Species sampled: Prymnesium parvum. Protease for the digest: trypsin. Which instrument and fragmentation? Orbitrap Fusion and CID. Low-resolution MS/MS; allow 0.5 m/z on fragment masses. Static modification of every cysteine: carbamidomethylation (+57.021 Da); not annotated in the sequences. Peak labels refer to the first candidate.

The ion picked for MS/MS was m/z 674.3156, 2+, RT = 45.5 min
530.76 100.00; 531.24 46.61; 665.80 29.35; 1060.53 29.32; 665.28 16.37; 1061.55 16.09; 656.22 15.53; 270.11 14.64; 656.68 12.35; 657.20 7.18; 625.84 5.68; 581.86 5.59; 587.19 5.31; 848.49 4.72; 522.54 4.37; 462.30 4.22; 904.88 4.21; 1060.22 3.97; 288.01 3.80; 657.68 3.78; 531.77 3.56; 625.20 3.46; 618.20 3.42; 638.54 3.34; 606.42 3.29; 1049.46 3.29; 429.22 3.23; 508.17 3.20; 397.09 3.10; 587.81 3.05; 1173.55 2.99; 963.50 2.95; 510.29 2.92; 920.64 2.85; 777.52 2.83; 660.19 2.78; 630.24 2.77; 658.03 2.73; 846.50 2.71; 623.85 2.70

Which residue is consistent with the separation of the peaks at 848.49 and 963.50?
The spacing of 115.01 matches aspartate (D), whose residue mass is 115.03.

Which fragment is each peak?
y5 606.42 | y8 848.49 | y9 963.50 | y10^2 530.76 | y4-NH3 429.22 | b3-H2O or y2-H2O 270.11 | y10 or b11 1060.53 | parent-H2O^2 665.28

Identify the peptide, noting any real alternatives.
1) SSIPDGGQCSALR: 99%

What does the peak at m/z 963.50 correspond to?
m/z 963.50 represents y9, namely the last 9 residues (DGGQCSALR), charge 1+.